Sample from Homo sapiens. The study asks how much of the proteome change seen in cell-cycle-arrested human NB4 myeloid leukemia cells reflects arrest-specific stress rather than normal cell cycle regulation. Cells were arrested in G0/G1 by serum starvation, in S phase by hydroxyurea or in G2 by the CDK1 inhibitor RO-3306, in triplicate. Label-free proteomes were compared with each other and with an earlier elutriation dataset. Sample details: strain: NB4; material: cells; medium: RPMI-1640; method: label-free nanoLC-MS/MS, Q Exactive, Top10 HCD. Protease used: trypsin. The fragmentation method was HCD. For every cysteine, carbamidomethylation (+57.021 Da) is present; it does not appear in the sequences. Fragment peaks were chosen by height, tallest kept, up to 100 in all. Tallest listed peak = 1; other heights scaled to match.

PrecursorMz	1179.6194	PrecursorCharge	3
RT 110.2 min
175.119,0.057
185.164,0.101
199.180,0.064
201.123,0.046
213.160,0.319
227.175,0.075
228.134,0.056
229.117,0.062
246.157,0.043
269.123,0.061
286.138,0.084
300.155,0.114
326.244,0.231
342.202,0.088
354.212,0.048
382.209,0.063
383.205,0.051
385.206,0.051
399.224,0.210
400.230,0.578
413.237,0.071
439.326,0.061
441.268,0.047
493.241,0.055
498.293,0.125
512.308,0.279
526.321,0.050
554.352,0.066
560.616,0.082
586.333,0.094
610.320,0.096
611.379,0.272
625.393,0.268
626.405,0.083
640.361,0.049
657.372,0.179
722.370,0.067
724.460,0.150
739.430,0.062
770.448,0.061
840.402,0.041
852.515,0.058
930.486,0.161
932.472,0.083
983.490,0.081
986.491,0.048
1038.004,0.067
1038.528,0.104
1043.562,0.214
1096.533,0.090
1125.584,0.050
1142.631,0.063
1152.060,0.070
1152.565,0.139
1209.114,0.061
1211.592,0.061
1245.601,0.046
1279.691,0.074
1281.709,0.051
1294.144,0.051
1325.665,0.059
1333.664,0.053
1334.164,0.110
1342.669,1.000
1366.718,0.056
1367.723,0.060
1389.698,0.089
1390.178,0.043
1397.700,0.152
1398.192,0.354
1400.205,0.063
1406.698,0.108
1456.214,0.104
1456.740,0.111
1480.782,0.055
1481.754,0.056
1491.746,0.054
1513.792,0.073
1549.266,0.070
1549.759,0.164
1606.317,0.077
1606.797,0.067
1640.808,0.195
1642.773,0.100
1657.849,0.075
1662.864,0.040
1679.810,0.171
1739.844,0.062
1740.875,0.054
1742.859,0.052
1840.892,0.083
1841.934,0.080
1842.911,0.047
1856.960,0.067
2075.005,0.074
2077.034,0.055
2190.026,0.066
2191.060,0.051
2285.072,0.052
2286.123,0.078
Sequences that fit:
#1 VLIIDAVQPGNILDSFTVCNSHVLCIASVPGAR as its M+1 isotope (prob. 90%)
Molecular formula: C155H255N43O47S2; Explained intensity: 68%; Bond coverage: 26 of 32; Taxon: Homo sapiens; Neutral mass: 3535.836 Da (M+1 peak); Residues the ladder does not order: V1-L2, G10-I12, S15-F16, S28-V29, P30-G31
Assigned peaks: 175.119: y1, 185.164: a2, 199.180: internal LI-CO, 201.123: internal TV, 213.160: b2, 227.175: internal LI, 228.134: internal VQ, 229.117: internal ID, 246.157: y2, 269.123: internal PGN, 286.138: internal DAV, 300.155: internal IDA, 326.244: b3, 342.202: internal IID, 382.209: internal VQPG, 383.205: y4-NH3, 399.224: internal IDAV, 400.230: y4, 413.237: internal IIDA, 439.326: b4, 554.352: b5, 586.333: y6, 610.320: internal PGNILD, 625.393: b6, 640.361: y12²⁺, 657.372: y7, 724.460: b7, 770.448: y8, 852.515: b8, 930.486: y9, 1038.004: y19²⁺, 1043.562: y10, 1142.631: y11, 1152.060: y21²⁺, 1152.565: y21²⁺+i, 1279.691: y12, 1294.144: y24²⁺, 1333.664: y25-H2O²⁺, 1334.164: y25-NH3²⁺, 1342.669: y25²⁺, 1366.718: y13, 1367.723: y13+i, 1397.700: y26-H2O²⁺, 1398.192: y26-NH3²⁺, 1406.698: y26²⁺, 1456.214: y27²⁺, 1480.782: y14, 1491.746: y28²⁺, 1549.266: y29²⁺, 1549.759: y29²⁺+i, 1640.808: y15, 1739.844: y16, 1840.892: y17, 2075.005: y19, 2190.026: y20, 2285.072: y21-H2O, 2286.123: y21-NH3